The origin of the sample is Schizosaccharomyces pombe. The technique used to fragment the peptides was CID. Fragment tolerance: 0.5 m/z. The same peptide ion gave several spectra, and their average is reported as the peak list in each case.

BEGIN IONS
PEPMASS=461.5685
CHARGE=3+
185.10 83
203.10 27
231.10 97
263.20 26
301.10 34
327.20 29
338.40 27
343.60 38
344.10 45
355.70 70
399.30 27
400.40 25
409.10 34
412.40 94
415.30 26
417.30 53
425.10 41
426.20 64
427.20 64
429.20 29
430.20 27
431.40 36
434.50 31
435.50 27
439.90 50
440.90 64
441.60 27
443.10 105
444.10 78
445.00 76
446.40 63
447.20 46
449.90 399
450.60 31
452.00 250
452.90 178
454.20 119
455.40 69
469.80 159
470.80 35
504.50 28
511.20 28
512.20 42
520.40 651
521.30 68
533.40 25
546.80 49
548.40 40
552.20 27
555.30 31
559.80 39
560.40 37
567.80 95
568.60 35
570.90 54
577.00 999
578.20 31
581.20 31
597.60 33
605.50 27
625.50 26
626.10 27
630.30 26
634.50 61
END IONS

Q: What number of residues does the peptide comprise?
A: The peptide has 13 residues.

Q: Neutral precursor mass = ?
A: A neutral mass of 1381.684 Da follows from (m/z − 1.00728) × 3.

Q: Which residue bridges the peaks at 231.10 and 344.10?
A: The two peaks differ by 113.00; this matches leucine or isoleucine (L/I), residue mass 113.08.

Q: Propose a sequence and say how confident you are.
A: DDLTDLGANHIAK, 0.99

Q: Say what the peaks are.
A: b2 (231.10), b3 (344.10), y8++ (412.40), y9++ (469.80), y10++ (520.40), y11-H2O++ (567.80), y11++ (577.00)